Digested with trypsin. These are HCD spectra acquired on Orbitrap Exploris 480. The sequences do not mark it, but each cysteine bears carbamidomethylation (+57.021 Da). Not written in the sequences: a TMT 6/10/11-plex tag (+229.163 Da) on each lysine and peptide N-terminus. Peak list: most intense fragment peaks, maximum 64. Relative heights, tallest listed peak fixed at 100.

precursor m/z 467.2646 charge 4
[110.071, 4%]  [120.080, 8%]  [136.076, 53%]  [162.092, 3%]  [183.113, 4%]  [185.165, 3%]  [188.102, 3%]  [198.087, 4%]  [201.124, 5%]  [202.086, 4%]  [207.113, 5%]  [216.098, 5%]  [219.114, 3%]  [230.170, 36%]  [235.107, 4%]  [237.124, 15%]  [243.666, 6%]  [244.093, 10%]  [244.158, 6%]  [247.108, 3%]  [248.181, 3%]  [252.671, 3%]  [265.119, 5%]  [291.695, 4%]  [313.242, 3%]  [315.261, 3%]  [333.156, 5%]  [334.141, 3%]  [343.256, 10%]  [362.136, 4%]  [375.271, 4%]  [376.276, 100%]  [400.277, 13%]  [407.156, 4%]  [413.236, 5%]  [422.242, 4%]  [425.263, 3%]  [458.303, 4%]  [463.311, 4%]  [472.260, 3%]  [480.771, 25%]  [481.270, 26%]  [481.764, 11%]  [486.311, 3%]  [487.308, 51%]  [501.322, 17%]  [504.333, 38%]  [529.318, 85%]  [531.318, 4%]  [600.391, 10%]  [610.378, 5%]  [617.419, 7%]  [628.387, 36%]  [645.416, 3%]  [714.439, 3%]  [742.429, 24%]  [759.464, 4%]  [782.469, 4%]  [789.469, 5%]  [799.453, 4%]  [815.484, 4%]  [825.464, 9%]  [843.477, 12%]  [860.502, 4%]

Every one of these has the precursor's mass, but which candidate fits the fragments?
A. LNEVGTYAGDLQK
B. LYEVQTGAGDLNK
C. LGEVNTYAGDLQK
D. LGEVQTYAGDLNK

Option C.

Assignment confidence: 99%
Ions assigned:
376.276: y1
504.333: y2
252.671: y2^2
617.419: y3
789.469: y5
860.502: y6
343.256: b1
400.277: b2
529.318: b3
628.387: b4
742.429: b5
843.477: b6
487.308: y2-NH3
244.158: y2-NH3^2
600.391: y3-NH3
714.439: y4-H2O
422.242: y6-NH3^2
610.378: b4-H2O
825.464: b6-H2O
315.261: a1
501.322: a3
815.484: a6
188.102: internal-NT-CO
198.087: internal-NT-H2O
207.113: internal-YA-CO
216.098: internal-NT
235.107: internal-YA
237.124: internal-TY-CO
244.093: internal-AGD
247.108: internal-TY-H2O
265.119: internal-TY
407.156: internal-YAGD
136.076: Y immonium
230.170: whole tag